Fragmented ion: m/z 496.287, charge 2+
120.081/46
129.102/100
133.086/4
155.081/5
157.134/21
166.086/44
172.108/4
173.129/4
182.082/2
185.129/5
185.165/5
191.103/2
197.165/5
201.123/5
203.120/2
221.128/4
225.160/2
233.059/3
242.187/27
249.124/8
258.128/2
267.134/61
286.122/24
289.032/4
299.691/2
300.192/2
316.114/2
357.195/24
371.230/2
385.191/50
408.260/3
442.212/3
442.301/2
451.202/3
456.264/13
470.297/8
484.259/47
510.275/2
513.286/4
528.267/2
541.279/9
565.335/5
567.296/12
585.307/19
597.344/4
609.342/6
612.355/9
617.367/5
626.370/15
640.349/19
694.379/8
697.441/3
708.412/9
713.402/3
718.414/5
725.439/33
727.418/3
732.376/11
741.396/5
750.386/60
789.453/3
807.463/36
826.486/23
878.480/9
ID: LKPGMVVTF
Estimated probability: 0.99
Next best: none found
Modifications: none
Chemical formula: C47H78N10O11S
Intensity explained: 59%
Bonds covered: 5 of 8
Neutral mass: 990.559 Da
Fragment annotation: 166.086 y1 | 267.134 y2 | 750.386 y7 | 878.480 y8 | 242.187 b2 | 626.370 b6 | 725.439 b7 | 826.486 b8 | 249.124 y2-H2O | 732.376 y7-H2O | 225.160 b2-NH3 | 510.275 b5-NH3 | 609.342 b6-NH3 | 708.412 b7-NH3 | 697.441 a7 | 155.081 internal PG | 173.129 internal VT-CO | 201.123 internal VT | 286.122 internal PGM | 300.192 internal VVT | 385.191 internal PGMV | 484.259 internal PGMVV | 585.307 internal PGMVVT | 120.081 F immonium

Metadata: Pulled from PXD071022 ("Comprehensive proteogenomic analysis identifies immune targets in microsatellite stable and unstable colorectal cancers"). The sample was obtained from Homo sapiens. Sample conditions: material: primary tumor tissue (colon); clinical group: colorectal adenocarcinoma; extract: HLA class I peptides (W6/32 immunoprecipitation). No protease was used to prepare these peptides. Data were collected on Orbitrap Ascend.